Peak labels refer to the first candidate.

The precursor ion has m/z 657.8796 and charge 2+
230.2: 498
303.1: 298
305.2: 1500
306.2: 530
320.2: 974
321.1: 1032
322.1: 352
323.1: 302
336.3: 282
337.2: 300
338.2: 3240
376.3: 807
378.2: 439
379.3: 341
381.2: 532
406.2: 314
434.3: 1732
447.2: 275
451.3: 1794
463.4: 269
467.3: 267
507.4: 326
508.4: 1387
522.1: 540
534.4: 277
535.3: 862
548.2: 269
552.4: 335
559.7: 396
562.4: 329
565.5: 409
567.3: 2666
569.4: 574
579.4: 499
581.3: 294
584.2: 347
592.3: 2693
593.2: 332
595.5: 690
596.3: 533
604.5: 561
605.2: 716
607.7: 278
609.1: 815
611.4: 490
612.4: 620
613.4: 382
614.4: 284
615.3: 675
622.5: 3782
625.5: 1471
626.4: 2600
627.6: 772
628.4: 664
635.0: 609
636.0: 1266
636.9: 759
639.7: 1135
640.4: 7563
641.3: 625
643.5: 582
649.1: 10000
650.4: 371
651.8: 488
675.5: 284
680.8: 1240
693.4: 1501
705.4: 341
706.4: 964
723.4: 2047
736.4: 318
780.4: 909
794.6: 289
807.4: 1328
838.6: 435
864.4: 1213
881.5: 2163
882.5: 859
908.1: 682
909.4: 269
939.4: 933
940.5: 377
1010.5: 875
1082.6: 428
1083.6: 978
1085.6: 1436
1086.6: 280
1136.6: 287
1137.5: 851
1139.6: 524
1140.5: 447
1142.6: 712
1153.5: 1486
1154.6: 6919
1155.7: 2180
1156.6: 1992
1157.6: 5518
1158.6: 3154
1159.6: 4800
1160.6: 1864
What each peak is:
406.2	a1
434.3	b1
451.3	y1
507.4	a2
508.4	y2
535.3	b2
622.5	y3
649.1	precursor-H2O²⁺
693.4	b4 or y4
780.4	y5
807.4	b5
864.4	b6
881.5	y6
882.5	y6+i
Interpretation: (+304.21)-ETSANGK(+304.21) 95%
Molecular formula: C43[13C]14H97N11[15N]4O19 | Calculated monoisotopic mass: 1313.7436 Da | Share of listed intensity explained: 24% | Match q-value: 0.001 | Protein: Forkhead box protein M1 (FOXM1, Q08050) | Position in protein: 298-304 | Observed mass: 1313.745 Da

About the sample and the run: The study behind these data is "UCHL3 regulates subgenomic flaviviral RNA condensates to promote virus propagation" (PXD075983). Origin (species): Homo sapiens. Sample conditions: strain: HEK293; material: streptavidin pulldown of cell lysate; extract: biotinylated proteins (BASU proximity labelling, streptavidin enrichment); mixed conditions: ZIKV sfRNA-BoxB or control RNA motif, Zika virus or mock infection. Digest: trypsin. Precursors were fragmented using CID; instrument: Q Exactive HF. Fragments were measured at unit resolution, so match them within 0.5 m/z.